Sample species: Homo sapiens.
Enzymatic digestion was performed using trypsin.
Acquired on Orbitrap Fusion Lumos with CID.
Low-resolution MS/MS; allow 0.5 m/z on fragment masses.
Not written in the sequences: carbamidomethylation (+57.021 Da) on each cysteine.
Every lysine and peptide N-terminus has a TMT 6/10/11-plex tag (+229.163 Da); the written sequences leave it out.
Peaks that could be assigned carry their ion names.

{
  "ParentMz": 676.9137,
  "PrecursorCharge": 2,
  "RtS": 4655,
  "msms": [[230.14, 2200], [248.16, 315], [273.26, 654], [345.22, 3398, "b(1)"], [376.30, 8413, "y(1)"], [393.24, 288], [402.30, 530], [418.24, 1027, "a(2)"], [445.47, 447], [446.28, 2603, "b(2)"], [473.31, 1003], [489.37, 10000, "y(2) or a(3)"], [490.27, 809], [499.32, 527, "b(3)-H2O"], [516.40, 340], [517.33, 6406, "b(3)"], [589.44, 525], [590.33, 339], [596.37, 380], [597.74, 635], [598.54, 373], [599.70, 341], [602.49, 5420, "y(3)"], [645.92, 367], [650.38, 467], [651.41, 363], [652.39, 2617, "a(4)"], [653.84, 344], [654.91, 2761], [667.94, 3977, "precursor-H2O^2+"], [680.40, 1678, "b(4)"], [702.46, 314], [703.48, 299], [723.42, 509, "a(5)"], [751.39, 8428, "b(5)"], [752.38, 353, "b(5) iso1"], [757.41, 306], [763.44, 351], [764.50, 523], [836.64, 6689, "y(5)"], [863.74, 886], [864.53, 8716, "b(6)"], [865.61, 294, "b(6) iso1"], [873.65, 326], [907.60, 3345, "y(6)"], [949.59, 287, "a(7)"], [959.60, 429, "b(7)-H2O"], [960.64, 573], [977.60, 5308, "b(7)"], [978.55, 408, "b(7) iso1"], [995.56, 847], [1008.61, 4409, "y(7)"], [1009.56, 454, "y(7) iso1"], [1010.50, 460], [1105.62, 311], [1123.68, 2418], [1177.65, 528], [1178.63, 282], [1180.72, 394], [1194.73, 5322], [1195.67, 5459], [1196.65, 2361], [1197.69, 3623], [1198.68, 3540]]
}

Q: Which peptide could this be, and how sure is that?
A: DTAYAIIK
Chance of being right: 99%

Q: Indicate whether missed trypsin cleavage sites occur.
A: None.

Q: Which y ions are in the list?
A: y1, y3, y5, y6 and y7.

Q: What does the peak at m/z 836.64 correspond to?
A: The ion y(5) accounts for m/z 836.64: the last 5 residues (YAIIK), charge 1+.